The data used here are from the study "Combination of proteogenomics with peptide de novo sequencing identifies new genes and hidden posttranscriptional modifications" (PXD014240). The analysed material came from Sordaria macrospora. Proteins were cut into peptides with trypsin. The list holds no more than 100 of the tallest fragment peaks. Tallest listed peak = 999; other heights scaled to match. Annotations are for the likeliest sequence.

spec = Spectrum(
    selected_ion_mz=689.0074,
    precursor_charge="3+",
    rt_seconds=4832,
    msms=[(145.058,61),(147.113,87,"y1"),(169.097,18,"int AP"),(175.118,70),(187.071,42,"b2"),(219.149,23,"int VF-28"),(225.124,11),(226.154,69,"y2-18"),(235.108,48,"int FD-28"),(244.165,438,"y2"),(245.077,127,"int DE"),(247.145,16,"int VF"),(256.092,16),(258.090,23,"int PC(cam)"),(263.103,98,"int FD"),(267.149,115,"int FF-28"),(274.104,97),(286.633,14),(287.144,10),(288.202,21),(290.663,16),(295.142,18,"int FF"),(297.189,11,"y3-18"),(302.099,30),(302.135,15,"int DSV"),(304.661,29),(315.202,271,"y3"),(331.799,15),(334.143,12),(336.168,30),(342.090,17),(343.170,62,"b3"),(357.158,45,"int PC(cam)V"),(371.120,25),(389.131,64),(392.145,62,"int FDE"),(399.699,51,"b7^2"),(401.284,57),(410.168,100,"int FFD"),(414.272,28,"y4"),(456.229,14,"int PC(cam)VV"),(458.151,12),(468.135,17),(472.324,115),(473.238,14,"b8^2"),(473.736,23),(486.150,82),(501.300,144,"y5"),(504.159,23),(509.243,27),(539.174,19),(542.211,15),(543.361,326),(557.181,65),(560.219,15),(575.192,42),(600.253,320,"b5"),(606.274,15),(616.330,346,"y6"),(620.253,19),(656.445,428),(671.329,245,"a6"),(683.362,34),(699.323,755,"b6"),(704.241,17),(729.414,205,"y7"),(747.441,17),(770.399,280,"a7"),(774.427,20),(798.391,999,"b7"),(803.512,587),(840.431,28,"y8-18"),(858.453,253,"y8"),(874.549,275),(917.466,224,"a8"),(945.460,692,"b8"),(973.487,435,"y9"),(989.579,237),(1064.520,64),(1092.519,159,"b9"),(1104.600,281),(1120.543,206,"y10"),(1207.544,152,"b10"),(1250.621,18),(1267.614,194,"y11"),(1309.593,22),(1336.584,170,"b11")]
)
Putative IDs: {"DARPC(cam)VVFFDELDSVAPK": "99%"}
Modifications: carbamidomethylation on C5
Error: +0.8 ppm
Bonds covered: 15 of 17
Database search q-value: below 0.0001
Protein: Peroxisomal ATPase PEX6 (SMACR_01643, A0A8S9A059)
Position in protein: 1081-1098
Looks chimeric with: SGEDDAFIAALIR (2+), giving y1 175.118, b3 274.104, y2 288.202, b4 389.131, y3 401.284, y4 472.324, b5 504.159, y5 543.361, b6 575.192, y6 656.445, y7 803.512, y8 874.549, y9 989.579, y10 1104.600